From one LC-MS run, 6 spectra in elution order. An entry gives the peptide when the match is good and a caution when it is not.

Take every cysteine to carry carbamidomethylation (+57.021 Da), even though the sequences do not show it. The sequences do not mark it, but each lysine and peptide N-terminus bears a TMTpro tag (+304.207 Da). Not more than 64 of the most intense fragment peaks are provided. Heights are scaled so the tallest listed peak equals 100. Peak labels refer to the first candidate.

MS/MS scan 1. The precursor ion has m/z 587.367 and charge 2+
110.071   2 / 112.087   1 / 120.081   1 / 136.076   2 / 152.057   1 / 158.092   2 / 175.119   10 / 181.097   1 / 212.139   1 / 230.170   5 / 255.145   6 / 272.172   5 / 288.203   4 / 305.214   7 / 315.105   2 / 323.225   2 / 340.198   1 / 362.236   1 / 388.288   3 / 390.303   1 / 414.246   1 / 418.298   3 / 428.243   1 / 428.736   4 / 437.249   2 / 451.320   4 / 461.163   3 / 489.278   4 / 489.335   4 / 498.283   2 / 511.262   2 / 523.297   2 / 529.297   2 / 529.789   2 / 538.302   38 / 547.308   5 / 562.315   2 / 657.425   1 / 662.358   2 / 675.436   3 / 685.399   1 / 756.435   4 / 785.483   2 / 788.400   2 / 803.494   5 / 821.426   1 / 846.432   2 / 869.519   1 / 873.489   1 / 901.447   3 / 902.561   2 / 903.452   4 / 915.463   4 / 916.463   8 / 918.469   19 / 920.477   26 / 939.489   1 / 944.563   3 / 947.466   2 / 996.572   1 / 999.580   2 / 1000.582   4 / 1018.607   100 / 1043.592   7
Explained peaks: 112.09 imm(R-NH3) | 158.09 y1-NH3 | 175.12 y1 | 255.15 y2-NH3 | 272.17 y2 | 305.21 intact tag | 390.30 a1 | 418.30 b1 | 489.34 b2 | 657.43 b4-H2O | 675.44 b4 | 685.40 y6 | 756.44 y7 | 785.48 b5-H2O | 803.49 b5 | 902.56 b6
First choice: LAVSQVPR [probable, 90%]

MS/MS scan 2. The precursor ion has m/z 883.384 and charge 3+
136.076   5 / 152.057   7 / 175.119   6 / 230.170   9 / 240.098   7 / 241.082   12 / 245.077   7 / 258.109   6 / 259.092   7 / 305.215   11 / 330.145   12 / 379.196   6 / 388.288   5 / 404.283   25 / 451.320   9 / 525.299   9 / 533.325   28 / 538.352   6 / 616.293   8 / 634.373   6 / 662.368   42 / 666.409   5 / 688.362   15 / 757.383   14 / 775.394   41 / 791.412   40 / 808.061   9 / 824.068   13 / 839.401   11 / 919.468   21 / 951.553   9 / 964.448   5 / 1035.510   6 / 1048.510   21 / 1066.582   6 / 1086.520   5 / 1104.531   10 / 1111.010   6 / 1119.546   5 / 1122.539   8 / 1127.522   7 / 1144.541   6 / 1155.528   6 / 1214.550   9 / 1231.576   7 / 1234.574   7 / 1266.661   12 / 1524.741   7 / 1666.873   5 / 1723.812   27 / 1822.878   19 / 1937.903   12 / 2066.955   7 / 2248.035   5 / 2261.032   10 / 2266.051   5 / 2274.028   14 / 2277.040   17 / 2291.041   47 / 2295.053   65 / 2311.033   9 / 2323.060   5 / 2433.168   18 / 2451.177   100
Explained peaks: 136.08 imm(Y) | 175.12 y1 | 305.22 intact tag | 525.30 b2 | 688.36 b3 | 757.38 b4-H2O | 775.39 b4 | 791.41 y8 | 1035.51 b6 | 1104.53 b7-H2O | 1122.54 b7
First choice: GYYSPYSVSGSGS[Phospho]T[Phospho]AGSRTGSR [outside chance, 10%]; alternatively GYYSPYSVSGS[Phospho]GST[Phospho]AGSRTGSR [outside chance, 10%]; alternatively GYYSPYSVS[Phospho]GSGST[Phospho]AGSRTGSR [outside chance, 10%]; alternatively GYYSPYSVS[Phospho]GSGS[Phospho]TAGSRTGSR [outside chance, 5%]

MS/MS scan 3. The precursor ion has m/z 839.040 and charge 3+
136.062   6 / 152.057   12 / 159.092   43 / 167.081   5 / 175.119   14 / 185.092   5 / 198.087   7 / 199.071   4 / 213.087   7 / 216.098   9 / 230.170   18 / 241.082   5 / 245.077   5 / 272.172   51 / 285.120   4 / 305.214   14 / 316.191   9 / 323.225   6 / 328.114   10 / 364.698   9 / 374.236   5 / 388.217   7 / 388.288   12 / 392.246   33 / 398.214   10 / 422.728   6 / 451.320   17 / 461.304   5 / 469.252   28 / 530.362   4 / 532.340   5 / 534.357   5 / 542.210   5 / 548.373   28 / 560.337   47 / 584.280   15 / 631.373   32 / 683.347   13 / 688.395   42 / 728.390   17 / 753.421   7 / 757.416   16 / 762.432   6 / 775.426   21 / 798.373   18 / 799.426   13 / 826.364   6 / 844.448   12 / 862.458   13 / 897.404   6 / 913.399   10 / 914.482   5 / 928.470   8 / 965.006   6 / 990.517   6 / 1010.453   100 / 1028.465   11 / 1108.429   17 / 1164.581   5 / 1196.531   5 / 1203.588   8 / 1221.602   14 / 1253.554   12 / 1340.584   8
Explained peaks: 159.09 imm(W) | 175.12 y1 | 198.09 int SQ-H2O | 216.10 int SQ | 272.17 y2 | 305.21 intact tag | 392.25 b1 | 398.21 y4-H3PO4 | 461.30 a2 | 469.25 y5-H3PO4 | 532.34 a3 | 560.34 b3 | 584.28 y6-H3PO4 | 631.37 b4 | 683.35 y7-H3PO4 | 688.40 b5 | 757.42 b6-H2O | 775.43 b6 | 798.37 y8-H3PO4 | 844.45 b7-H2O | 862.46 b7 | 990.52 b8 | 1164.58 b10 | 1203.59 b11-H2O | 1221.60 b11
First choice: SPAAGSSQSSGWPNDVDAGS[Phospho]PR picked at isotope +1 [probable, 90%]

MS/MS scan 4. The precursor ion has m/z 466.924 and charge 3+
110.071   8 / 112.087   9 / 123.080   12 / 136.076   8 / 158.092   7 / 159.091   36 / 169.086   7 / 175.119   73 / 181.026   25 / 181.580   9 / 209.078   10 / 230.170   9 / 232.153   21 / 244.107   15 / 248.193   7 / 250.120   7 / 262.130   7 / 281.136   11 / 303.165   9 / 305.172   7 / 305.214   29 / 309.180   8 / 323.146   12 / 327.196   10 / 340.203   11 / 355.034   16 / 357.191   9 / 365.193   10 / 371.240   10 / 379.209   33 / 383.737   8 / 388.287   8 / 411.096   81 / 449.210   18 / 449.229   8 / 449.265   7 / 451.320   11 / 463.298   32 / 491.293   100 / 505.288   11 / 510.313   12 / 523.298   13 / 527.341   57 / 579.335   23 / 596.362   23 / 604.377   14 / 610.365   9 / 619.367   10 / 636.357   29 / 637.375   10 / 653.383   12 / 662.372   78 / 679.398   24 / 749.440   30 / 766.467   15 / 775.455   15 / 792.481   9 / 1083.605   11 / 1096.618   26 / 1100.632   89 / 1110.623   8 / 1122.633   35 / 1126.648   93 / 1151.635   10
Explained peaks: 112.09 imm(R-NH3) | 158.09 y1-NH3 | 159.09 imm(W) | 175.12 y1 | 305.21 intact tag | 463.30 a1 | 491.29 b1 | 510.31 y4-NH3 | 527.34 y4 | 596.36 y5-H3PO4 | 604.38 b2 | 1126.65 b7-H3PO4
First choice: WLTS[Phospho]PVRR [probable, 95%]

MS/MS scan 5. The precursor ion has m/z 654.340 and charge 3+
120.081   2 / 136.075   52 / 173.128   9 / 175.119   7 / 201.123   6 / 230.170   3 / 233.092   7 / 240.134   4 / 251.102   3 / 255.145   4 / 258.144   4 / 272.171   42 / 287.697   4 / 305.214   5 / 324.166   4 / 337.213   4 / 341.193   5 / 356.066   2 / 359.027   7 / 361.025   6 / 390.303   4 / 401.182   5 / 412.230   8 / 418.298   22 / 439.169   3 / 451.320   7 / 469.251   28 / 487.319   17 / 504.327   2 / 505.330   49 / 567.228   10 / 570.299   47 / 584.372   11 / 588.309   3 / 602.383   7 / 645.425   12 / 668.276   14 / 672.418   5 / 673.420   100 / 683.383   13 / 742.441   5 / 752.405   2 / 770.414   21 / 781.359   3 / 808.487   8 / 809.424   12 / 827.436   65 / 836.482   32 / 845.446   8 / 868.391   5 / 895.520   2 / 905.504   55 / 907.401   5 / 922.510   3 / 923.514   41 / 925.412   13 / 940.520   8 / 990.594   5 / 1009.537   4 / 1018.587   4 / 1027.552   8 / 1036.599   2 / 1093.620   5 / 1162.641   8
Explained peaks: 136.08 imm(Y) | 173.13 int SL-CO | 175.12 y1 | 201.12 int SL | 233.09 int YS-H2O | 240.13 int SLG-H2O | 251.10 int YS | 255.15 y2-NH3 | 258.14 int SLG | 272.17 y2 | 305.21 intact tag | 341.19 y3-H3PO4 | 390.30 a1 | 412.23 y4-H3PO4 | 418.30 b1 | 439.17 y3 | 469.25 y5-H3PO4 | 487.32 b2-H2O | 505.33 b2 | 567.23 y5 | 570.30 y6-H3PO4 | 584.37 b3-H2O | 602.38 b3 | 645.43 a4 | 668.28 y6 | 673.42 b4 | 683.38 y7-H3PO4 | 770.41 y8-H3PO4 | 781.36 y7 | 808.49 a5 | 827.44 y9-H3PO4 | 836.48 b5 | 868.39 y8 | 895.52 a6 | 905.50 b6-H2O | 907.40 y9-H2O | 923.51 b6 | 925.41 y9 | 940.52 y10-H3PO4 | 1018.59 b7-H2O | 1027.55 y11-H3PO4 | 1036.60 b7 | 1093.62 b8 | 1162.64 b9-H2O
First choice: LSPAYSLGSLTGAS[Phospho]PR [secure, 99%]

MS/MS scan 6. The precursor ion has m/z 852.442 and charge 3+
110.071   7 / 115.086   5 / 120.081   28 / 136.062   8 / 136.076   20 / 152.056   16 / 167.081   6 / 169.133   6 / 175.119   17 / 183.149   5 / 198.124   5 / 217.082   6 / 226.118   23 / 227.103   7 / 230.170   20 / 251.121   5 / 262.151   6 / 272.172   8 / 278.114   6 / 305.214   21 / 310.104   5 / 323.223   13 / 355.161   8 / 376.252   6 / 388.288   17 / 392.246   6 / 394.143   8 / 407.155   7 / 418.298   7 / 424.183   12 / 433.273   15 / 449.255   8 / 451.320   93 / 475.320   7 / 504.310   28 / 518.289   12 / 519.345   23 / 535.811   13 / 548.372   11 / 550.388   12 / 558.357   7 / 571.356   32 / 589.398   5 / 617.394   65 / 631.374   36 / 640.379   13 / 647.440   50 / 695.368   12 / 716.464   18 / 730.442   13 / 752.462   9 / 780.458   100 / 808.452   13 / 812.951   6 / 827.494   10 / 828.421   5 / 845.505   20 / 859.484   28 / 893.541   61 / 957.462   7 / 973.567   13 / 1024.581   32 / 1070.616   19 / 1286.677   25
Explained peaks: 120.08 imm(F) | 136.08 imm(Y) | 198.12 int PQ-CO | 217.08 int DT | 226.12 int PQ | 305.21 intact tag | 355.16 int PQE | 394.14 int MFD | 433.27 b1 | 451.32 y1 | 504.31 b2 | 535.81 y7-H3PO4^2+ | 550.39 y2 | 589.40 a3 | 617.39 b3 | 647.44 y3 | 716.46 y4-H3PO4 | 752.46 a4 | 780.46 b4 | 845.51 y5-H3PO4 | 893.54 b5 | 973.57 y6-H3PO4 | 1024.58 b6 | 1070.62 y7-H3PO4 | 1286.68 b8
First choice: QALYLMFDTPQES[Phospho]PVK [secure, 99%]

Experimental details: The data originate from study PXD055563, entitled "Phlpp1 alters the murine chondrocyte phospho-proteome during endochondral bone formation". Sample organism: Mus musculus. Proteolysis was carried out with trypsin. Spectrometer: Orbitrap Fusion Lumos.